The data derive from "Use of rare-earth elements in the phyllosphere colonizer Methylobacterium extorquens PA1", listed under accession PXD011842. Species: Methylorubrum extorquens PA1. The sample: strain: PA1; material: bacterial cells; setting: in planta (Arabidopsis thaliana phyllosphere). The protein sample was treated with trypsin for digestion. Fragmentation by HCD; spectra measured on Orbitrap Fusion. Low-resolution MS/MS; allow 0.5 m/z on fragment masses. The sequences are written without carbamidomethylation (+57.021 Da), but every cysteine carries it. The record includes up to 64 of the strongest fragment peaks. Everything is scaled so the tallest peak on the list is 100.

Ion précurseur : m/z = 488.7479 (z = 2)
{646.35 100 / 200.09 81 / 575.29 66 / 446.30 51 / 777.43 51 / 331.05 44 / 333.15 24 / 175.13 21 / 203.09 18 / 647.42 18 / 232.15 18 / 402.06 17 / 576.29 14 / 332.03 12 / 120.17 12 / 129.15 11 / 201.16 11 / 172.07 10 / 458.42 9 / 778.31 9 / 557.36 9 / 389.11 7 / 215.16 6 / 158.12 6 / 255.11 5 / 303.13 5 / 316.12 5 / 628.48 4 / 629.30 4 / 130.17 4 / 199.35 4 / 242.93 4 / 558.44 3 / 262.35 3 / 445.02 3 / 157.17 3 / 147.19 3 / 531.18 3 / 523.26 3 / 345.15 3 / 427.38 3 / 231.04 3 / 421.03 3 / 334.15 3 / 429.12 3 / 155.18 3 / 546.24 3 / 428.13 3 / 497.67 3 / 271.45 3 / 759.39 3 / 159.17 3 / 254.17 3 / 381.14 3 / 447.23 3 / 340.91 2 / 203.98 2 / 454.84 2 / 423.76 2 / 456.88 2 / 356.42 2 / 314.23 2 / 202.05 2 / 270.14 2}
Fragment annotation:
175.13,y1
232.15,y2
333.15,y3
446.30,y4
575.29,y5
646.35,y6
777.43,y7
200.09,b2
331.05,b3
402.06,b4
531.18,b5
157.17,y1-18
158.12,y1-17
316.12,y3-17
557.36,y5-18
759.39,y7-18
172.07,a2
303.13,a3
447.23,y4 isotope
558.44,y5-18 isotope
576.29,y5 isotope
647.42,y6 isotope
778.31,y7 isotope
Candidate: [+43.0058]-GVMAELTGR (90%)
Modified residues: carbamylation on the N-terminus
Formula: C39H69N13O14S
Calculated monoisotopic mass: 975.4808 Da
Error: +0.5 ppm
Share of listed intensity explained: 75%
Bonds covered: 7 of 8
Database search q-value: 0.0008
Precursor neutral mass: 975.481 Da